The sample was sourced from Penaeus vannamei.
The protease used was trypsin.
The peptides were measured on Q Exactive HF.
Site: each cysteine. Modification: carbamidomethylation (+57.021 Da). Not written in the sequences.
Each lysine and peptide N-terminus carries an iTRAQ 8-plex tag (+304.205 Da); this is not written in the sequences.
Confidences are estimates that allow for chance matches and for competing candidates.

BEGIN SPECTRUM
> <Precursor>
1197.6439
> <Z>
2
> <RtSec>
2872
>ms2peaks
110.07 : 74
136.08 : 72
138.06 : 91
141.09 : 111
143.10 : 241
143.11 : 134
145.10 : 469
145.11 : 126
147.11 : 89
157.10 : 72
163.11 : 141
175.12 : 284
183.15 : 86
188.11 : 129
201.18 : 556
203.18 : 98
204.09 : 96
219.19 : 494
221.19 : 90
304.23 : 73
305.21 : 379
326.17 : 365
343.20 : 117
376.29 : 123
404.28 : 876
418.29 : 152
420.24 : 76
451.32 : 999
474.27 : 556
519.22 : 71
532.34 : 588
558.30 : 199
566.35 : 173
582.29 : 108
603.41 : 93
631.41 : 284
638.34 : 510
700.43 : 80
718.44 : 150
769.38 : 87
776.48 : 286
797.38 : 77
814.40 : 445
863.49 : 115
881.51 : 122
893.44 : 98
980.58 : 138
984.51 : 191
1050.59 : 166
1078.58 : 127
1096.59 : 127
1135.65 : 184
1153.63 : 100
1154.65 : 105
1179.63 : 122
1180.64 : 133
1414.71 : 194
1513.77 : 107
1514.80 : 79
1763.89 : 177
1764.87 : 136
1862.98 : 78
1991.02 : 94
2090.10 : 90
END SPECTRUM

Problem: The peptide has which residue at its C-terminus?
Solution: Arginine [R].

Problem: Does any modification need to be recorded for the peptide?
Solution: None.

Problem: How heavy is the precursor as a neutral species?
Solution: 2393.273 Da, where the mass equals 2 times (m/z − 1.00728).

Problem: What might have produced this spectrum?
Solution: VQVSYVSETIGLPQDAVER, 0.99

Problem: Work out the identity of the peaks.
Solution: {"y1": 175.12, "y4": 474.27, "y7": 814.40, "y9": 984.51, "y13": 1414.71, "y14": 1513.77, "y16": 1763.89, "y17": 1862.98, "y18": 1991.02, "b1": 404.28, "b2": 532.34, "b3": 631.41, "b4": 718.44, "b5": 881.51, "b6": 980.58, "y7-NH3": 797.38, "y11-H2O": 1180.64, "b4-H2O": 700.43, "b5-H2O": 863.49, "b7-NH3": 1050.59, "b8-NH3": 1179.63, "a1": 376.29, "a3": 603.41, "Imm-Y": 136.08}

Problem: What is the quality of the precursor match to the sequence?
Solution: The theoretical value, m/z 1197.6445, yields a relative error of -0.5 ppm.

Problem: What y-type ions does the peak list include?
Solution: y1, y4, y7, y9, y13, y14, y16, y17 and y18.

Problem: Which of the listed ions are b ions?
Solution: b1, b2, b3, b4, b5 and b6.

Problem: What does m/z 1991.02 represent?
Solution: Ion: y18. m/z: 1991.02. Corresponds to the last 18 residues (QVSYVSETIGLPQDAVER), charge 1+.